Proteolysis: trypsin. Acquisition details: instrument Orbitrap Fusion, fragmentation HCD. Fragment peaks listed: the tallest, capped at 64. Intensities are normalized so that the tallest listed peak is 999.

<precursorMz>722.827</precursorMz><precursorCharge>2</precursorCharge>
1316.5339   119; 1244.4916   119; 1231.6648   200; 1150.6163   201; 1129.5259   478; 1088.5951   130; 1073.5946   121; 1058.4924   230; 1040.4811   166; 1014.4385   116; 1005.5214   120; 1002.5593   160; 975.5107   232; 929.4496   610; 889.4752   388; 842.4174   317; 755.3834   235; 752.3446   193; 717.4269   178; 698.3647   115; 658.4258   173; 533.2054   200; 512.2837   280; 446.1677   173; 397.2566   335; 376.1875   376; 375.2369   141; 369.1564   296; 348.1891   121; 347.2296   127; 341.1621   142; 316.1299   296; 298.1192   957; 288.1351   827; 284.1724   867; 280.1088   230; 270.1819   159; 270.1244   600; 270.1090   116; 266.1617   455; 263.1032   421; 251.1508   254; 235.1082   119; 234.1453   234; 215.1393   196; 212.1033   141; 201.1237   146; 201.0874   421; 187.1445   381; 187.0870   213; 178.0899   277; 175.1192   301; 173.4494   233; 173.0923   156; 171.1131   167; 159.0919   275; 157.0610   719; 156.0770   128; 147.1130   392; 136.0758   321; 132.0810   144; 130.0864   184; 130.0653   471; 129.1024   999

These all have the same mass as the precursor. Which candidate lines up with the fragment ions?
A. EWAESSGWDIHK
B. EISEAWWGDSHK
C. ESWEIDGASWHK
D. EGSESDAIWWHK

Best fit: A
Matched b and y ions stand at 11 for A, 2 for B, 2 for C and 2 for D.

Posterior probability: 0.99
Matched peaks:
129.1024 → y1-H2O
130.0864 → y1-NH3
147.1130 → y1
159.0919 → immonium W
266.1617 → y2-H2O
284.1724 → y2
288.1351 → a2
298.1192 → b2-H2O
316.1299 → b2
369.1564 → b3-H2O
397.2566 → y3
446.1677 → internal-SGWD
512.2837 → y4
698.3647 → y5
755.3834 → y6
842.4174 → y7
929.4496 → y8
1040.4811 → y9-H2O
1058.4924 → y9
1129.5259 → y10